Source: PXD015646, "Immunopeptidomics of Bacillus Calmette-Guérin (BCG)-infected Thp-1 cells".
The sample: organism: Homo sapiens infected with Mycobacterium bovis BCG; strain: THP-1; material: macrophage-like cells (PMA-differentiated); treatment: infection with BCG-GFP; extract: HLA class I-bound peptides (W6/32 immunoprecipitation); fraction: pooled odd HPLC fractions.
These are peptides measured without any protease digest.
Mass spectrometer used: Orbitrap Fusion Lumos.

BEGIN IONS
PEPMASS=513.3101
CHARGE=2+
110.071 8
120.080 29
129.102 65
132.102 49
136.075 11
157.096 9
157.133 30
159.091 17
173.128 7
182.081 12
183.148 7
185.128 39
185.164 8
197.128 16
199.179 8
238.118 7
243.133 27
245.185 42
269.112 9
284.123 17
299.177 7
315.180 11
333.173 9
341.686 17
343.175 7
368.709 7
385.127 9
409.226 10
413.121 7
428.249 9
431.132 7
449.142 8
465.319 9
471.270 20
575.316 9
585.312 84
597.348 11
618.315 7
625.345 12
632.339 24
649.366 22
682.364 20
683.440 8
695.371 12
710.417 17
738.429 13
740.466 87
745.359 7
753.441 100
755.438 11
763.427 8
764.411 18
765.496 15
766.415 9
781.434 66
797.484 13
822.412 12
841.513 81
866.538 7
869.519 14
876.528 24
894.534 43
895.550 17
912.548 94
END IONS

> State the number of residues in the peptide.
The peptide has 9 residues.

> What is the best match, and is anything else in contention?
GVWKNPVLL - near certain, 99%

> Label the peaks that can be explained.
  129.10 a2
  132.10 y1
  157.10 b2
  159.09 immonium W
  245.19 y2
  315.18 a3
  333.17 b6-NH3^2
  341.69 b6^2
  343.18 b3
  471.27 b4
  585.31 b5
  682.36 b6
  683.44 y6
  753.44 a7
  763.43 b7-H2O
  764.41 b7-NH3
  781.43 b7
  869.52 y7

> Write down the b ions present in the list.
b2, b3, b4, b5, b6 and b7.